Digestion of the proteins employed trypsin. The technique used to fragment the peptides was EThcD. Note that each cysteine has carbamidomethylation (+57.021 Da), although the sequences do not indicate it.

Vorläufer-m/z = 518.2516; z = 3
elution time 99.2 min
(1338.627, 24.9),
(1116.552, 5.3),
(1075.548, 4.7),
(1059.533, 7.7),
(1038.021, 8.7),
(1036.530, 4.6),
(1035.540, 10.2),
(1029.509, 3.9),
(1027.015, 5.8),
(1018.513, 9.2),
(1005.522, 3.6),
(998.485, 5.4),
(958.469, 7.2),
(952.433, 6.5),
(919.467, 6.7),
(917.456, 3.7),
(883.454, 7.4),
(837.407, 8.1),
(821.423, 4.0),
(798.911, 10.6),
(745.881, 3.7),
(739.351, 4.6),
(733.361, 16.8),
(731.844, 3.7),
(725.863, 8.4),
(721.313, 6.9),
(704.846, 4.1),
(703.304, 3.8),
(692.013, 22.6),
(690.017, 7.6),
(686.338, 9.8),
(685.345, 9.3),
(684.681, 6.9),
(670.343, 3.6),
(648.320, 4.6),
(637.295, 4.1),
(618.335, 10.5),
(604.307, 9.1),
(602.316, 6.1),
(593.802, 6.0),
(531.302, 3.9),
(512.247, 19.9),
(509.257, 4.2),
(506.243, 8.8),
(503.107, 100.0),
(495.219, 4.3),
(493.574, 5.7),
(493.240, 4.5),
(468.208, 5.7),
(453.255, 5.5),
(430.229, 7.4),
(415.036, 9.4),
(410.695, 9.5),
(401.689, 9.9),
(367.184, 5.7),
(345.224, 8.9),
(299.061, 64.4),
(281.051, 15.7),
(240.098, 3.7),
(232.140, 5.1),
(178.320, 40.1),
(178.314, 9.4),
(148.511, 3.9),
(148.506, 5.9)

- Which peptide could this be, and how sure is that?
  EQYGAATVDSWLRG
Certainty: very strong, 99%
Other candidates: none

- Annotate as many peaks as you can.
  m/z 232.140: y2
m/z 345.224: y3
m/z 531.302: y4
m/z 618.335: y5
m/z 733.361: y6
m/z 367.184: y6(2+)
m/z 1075.548: y10
m/z 648.320: y12(2+)
m/z 602.316: z5
m/z 917.456: z8
m/z 1059.533: z10
m/z 1116.552: z11
m/z 721.313: b7
m/z 739.351: b13(2+)
m/z 495.219: c4
m/z 637.295: c6
m/z 837.407: c8
m/z 952.433: c9
m/z 1338.627: c12
m/z 240.098: b2-H2O
m/z 703.304: b7-H2O
m/z 512.247: parent-H2O(3+)

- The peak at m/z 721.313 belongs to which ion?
  The peak at m/z 721.313 is b7: the first 7 residues (EQYGAAT), charge 1+.

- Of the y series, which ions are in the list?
  y2, y3, y4, y5, y6, y10 and y12.

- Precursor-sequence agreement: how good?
  Theoretical m/z = 518.2512, thus error = +0.8 ppm.

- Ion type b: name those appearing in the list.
  b7 and b13.